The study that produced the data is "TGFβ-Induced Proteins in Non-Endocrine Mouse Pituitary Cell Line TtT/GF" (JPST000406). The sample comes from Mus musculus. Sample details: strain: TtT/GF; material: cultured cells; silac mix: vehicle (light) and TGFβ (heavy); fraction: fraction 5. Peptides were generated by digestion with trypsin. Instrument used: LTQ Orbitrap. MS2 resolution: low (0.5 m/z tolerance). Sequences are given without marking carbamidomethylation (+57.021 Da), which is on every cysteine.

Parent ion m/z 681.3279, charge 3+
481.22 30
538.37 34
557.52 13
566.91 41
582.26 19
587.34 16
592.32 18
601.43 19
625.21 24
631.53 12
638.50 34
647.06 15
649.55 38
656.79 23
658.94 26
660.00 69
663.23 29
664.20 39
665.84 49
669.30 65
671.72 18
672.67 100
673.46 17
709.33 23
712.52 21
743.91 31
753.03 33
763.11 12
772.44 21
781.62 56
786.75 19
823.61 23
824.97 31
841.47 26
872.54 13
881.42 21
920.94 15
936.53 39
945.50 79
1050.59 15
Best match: GHAYSVTGAEEVESSGSLQK[Label:13C(6)]
Match confidence: 90%
PTMs: a heavy SILAC label on K20; Chemical formula: C79[13C]6H134N24O34; Theoretical neutral mass: 2040.9696 Da; Mass error: -3.8 ppm; Share of listed intensity explained: 45%; Bonds covered: 9 of 19; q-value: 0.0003
Annotated peaks: b19++ = 945.50, b16++ = 781.62, b13++ = 665.84, y13++ = 664.20, y5+ = 538.37, b15++ = 753.03, b17++ = 824.97, y4+ = 481.22, y8+ = 841.47, y6+ = 625.21, b14++ = 709.33, y7+ = 712.52, b18++ = 881.42, b16-H2O++ = 772.44, b12++ = 601.43, b12-H2O++ = 592.32, a6+ = 587.34, b18-H2O++ = 872.54